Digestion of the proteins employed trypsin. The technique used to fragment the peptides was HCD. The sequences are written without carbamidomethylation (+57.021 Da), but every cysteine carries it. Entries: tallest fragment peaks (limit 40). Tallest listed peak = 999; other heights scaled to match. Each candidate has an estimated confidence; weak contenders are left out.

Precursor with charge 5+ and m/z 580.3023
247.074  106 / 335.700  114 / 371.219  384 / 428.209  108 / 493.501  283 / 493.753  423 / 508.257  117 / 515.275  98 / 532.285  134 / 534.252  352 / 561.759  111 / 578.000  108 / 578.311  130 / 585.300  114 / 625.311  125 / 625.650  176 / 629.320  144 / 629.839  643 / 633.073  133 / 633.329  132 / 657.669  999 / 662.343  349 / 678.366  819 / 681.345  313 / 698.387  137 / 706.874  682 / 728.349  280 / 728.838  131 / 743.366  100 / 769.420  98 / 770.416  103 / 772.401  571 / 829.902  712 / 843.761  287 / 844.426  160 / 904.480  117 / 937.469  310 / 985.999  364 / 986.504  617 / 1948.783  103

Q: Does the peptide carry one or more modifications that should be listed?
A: Nope.

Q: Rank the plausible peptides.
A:
1. ASPIKMDLAPSKDMGPPKENKKETER (prob. 99%)

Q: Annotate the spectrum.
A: 247.074 int. MD, 428.209 int. PSKD, 508.257 y8-H2O++, 534.252 y4, 585.300 int. PIKMD, 625.311 y16+++, 625.650 y16+++ 13C, 629.839 y10++, 657.669 y17+++, 662.343 y5, 678.366 y11++, 681.345 y18+++, 698.387 int. PIKMDL, 706.874 y12++, 743.366 b7, 772.401 y13++, 829.902 y14++, 843.761 y22+++, 904.480 y7, 937.469 y16++, 985.999 y17++, 986.504 y17++ 13C

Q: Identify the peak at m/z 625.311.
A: The peak at m/z 625.311 comes from y16+++, that is, the last 16 residues (SKDMGPPKENKKETER), charge 3+.